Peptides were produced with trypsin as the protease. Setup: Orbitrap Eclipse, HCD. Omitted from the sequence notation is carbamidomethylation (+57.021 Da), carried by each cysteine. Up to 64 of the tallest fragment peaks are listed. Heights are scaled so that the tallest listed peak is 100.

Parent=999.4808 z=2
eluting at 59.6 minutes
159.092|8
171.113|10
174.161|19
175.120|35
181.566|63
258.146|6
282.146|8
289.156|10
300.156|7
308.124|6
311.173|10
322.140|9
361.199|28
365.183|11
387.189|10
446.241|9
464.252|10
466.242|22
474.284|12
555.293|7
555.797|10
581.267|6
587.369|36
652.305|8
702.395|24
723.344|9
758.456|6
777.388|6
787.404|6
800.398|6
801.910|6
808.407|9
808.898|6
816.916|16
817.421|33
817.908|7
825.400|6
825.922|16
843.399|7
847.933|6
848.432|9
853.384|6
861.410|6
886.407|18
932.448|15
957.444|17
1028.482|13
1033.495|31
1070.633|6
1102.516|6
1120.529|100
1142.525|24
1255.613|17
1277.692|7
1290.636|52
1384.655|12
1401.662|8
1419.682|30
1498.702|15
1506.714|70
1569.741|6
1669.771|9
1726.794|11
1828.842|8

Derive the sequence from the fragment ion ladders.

The neutral mass of the precursor (m/z 999.4808, 2+) is 1996.947 Da.

y ladder, starting at 19.018 for water plus a proton, read from the C-terminus:
y1 175.120: +156.102 = R
y2 361.199: +186.079 = W
y3 474.284: +113.085 = L/I
y4 587.369: +113.085 = L/I
y5 702.395: +115.026 = D
y6 817.421: +115.026 = D
y7 932.448: +115.027 = D
y8 1033.495: +101.047 = T
y9 1120.529: +87.034 = S
y(n) 1290.636: +170.107 = possibly A + V, or G + L/I (order not shown)
y(n) 1419.682: +129.046 = E
y(n) 1506.714: +87.032 = S
y(n) 1669.771: +163.057 = Y
y(n) 1726.794: +57.023 = G
MH+ - last y ion: 271.16 = an unread stretch

That gives (271.16 Da)GYSE(170.107 Da)STDDDLLWR; these steps do not settle the rest. Each L may be isoleucine.

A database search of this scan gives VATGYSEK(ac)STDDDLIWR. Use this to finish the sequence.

271.16 = VAT (calculated 271.153)
170.107 = K(ac) (calculated 170.106)
Calculated mass 1996.938 Da; observed 1996.947 Da.

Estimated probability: 99%
Assigned peaks: 159.092 is imm(W) | 171.113 is b2 | 175.120 is y1 | 258.146 is int. K(ac)S | 282.146 is int. EK(ac)-18 | 300.156 is int. EK(ac) | 308.124 is int. GYS | 311.173 is b4-18 | 322.140 is int. TGY | 361.199 is y2 | 387.189 is int. SEK(ac) | 474.284 is y3 | 587.369 is y4 | 702.395 is y5 | 800.398 is y6-17 | 817.421 is y6 | 861.410 is b8-17 | 932.448 is y7 | 1033.495 is y8 | 1102.516 is y9-18 | 1120.529 is y9 | 1290.636 is y10 | 1401.662 is y11-18 | 1419.682 is y11 | 1506.714 is y12 | 1669.771 is y13 | 1726.794 is y14